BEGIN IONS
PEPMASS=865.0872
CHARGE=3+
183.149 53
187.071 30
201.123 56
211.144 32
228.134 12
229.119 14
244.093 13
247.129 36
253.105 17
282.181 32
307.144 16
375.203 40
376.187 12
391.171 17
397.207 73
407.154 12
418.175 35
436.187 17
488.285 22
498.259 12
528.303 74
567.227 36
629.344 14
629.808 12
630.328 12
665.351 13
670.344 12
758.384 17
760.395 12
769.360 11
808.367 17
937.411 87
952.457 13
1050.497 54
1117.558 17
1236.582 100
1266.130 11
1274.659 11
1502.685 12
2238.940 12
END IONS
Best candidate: (ac)-VDDKTTAKDLEVWIEQLMEC(cam)K
Chance of being right: 85%
Close rivals: anything else, 15%
Modified residues: acetylation on the N-terminus and carbamidomethylation on C20
Elemental formula: C112H181N27O39S2
Monoisotopic mass: 2592.2451 Da
Precursor mass error: -2.1 ppm
Matched intensity: 36%
Protein match: Serine/threonine-protein phosphatase (NEMVEDRAFT_v1g195622, A7T2Q5)
Location: 2-22
Neutral mass: 2592.240 Da
Explained peaks: 229.12 [a2], 307.14 [y2], 418.18 [y3-18], 436.19 [y3], 567.23 [y4], 629.81 [b11^2+], 670.34 [b12-18^2+], 808.37 [y6], 937.41 [y7], 1050.50 [y8], 1236.58 [y9]

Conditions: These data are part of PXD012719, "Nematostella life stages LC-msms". The material is from Nematostella vectensis. The proteins underwent trypsin digestion. The mass spectrometer used for acquisition was Q Exactive. Fragment m/z values are singly charged equivalents where a charge could be assigned, and as recorded otherwise.